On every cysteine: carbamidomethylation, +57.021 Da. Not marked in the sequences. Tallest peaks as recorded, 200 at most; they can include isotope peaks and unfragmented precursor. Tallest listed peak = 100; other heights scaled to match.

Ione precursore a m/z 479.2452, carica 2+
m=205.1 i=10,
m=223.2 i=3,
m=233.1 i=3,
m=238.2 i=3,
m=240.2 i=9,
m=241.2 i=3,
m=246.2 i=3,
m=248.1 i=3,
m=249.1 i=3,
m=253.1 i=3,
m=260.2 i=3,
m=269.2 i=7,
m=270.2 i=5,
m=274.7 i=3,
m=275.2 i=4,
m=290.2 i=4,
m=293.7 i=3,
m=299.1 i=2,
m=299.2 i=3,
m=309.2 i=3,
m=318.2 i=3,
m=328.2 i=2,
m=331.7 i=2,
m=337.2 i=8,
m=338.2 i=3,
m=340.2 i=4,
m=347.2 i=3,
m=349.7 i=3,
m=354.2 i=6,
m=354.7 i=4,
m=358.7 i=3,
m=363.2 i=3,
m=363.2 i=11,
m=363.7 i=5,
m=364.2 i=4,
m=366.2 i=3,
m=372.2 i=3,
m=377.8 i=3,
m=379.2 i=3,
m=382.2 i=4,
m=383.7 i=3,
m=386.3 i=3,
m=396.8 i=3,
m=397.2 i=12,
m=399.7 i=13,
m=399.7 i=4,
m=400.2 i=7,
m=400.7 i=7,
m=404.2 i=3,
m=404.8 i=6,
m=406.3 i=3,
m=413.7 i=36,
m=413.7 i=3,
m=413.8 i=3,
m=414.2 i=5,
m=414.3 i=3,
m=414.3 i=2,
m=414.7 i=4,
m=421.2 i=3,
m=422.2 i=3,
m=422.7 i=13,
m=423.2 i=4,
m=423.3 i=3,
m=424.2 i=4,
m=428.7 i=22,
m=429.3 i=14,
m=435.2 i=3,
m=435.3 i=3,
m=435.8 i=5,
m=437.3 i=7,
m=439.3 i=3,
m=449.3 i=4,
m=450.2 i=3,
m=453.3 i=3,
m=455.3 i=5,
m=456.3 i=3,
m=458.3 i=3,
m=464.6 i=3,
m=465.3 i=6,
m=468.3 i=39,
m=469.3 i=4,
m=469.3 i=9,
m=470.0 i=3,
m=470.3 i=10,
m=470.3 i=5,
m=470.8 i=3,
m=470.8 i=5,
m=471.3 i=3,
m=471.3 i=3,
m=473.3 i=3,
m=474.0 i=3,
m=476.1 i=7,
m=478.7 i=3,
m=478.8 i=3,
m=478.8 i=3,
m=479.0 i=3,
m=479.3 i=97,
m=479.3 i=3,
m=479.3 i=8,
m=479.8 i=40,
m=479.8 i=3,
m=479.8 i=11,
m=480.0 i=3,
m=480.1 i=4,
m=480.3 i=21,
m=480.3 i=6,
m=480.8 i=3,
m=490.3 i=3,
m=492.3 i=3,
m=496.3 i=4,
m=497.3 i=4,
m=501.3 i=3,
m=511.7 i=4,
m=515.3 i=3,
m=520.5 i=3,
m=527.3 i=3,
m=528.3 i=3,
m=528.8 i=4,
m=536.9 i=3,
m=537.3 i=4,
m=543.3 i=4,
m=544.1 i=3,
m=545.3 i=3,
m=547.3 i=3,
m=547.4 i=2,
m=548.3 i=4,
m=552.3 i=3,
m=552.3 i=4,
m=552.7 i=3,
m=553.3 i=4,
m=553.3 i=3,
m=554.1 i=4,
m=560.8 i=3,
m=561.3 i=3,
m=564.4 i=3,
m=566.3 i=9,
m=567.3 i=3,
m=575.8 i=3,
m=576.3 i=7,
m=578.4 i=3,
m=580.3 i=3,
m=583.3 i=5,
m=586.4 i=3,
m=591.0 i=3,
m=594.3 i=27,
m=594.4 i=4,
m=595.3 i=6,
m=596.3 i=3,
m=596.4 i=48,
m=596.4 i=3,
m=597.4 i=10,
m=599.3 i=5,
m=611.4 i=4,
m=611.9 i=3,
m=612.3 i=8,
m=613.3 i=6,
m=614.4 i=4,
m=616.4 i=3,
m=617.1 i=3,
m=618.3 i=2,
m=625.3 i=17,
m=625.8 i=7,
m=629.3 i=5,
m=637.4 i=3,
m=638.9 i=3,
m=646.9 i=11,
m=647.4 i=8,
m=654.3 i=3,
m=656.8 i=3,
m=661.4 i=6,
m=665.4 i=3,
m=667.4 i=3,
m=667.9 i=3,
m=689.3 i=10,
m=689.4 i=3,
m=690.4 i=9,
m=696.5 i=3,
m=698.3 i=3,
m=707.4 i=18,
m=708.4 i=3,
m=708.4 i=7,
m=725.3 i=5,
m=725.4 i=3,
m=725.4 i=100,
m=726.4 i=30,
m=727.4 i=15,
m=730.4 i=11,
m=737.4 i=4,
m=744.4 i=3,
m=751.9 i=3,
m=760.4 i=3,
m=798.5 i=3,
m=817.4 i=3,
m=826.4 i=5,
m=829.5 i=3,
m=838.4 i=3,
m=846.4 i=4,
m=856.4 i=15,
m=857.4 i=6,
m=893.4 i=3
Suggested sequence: TMEKAGAHL
Confidence: secure
Chemical formula: C40H68N12O13S; Calculated monoisotopic mass: 956.4750 Da; Precursor error: +0.9 ppm; Matched intensity: 30%; Bond coverage: 8 of 8; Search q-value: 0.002; Source protein: Glyceraldehyde-3-phosphate dehydrogenase (GAPDH, P04406); Position in protein: 104-112
Peak assignments: 269.2 y2; 340.2 y3; 397.2 y4; 468.3 y5; 596.4 y6; 725.4 y7; 363.2 y7²⁺; 856.4 y8; 428.7 y8²⁺; 233.1 b2; 490.3 b4; 561.3 b5; 618.3 b6; 689.3 b7; 826.4 b8; 413.7 b8²⁺; 707.4 y7-H2O; 205.1 a2; 470.3 parent-H2O²⁺; 469.3 y5 iso1; 726.4 y7 iso1; 857.4 y8 iso1

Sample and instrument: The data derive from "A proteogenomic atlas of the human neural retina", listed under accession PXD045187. The origin of the sample is Homo sapiens. Peptides were produced with chymotrypsin as the protease. Instrument for these spectra: timsTOF Pro 2. MS2 resolution: low (0.5 m/z tolerance).